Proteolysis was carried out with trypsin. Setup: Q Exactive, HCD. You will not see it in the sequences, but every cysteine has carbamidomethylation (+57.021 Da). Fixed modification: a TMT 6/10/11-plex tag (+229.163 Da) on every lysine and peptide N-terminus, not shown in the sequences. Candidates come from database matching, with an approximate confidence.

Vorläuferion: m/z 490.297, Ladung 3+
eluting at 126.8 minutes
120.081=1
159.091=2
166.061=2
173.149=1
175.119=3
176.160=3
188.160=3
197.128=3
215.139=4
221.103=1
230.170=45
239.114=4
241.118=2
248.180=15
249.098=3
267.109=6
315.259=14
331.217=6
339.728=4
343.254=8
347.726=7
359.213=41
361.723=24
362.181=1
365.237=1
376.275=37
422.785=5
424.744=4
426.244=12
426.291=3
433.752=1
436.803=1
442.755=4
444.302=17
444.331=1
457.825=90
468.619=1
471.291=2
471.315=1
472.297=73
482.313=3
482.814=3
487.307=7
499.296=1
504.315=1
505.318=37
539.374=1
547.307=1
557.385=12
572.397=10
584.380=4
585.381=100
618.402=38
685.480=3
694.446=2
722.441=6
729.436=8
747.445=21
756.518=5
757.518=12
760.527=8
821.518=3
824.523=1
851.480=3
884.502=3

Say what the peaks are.
y1 +K 376.275; y2 +E 505.318; y3 +L 618.402; y4 +E 747.445; y5 +H 884.502; y5++ 442.755; y6++ +I 499.296; b1 +E 359.213; b2 +I 472.297; b3 +I 585.381; b4 +H 722.441; b4++ 361.723; b5 +E 851.480; b5++ 426.244; b7++ +LE 547.307; y2-H2O 487.307; y4-H2O 729.436; y5-H2O++ 433.752; a1 331.217; a2 444.302; a3 557.385; a4 694.446; int(HE-CO) 239.114; int(HE-H2O) 249.098; int(HE) 267.109; tag ion 230.170

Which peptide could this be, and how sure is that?
EIIHELEK
Probability: 0.99

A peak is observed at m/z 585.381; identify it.
What appears at m/z 585.381 is b3, namely the first 3 residues (EII), charge 1+.

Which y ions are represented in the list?
y1, y2, y3, y4, y5 and y6.

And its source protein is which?
BAR/IMD domain-containing adapter protein 2-like 1 (BAIAP2L1, Q9UHR4), residues 99 to 106.